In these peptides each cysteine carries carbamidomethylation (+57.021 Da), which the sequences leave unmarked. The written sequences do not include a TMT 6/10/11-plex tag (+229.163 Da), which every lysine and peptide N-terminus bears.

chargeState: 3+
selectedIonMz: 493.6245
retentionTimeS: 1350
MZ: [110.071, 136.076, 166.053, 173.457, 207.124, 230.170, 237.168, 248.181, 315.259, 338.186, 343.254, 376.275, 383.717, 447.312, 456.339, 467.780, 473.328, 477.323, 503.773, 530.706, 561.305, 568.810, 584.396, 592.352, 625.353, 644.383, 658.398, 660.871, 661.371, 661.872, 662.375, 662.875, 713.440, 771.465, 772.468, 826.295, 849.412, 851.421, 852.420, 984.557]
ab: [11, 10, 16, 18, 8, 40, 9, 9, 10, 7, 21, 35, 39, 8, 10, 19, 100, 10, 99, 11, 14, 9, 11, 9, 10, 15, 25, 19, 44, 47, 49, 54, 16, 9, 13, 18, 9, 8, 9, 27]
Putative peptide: ILQEGVDPK + a sodium ion in place of a proton (+21.982 Da) (site open)
Match confidence: 90%
Source protein: Trifunctional enzyme subunit alpha, mitochondrial (HADHA, P40939)
Fragment annotation: y1 376.275; y2 473.328; y2^2 237.168; y5^2 383.717; y8^2 568.810; b1 343.254; b2 456.339; b3 584.396; b4 713.440; a1 315.259; cleaved tag 230.170

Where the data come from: This sample is of Homo sapiens origin. Conditions of this sample: material: sperm from semen; clinical group: normal. Proteolysis: trypsin. Acquired on Orbitrap Fusion with HCD.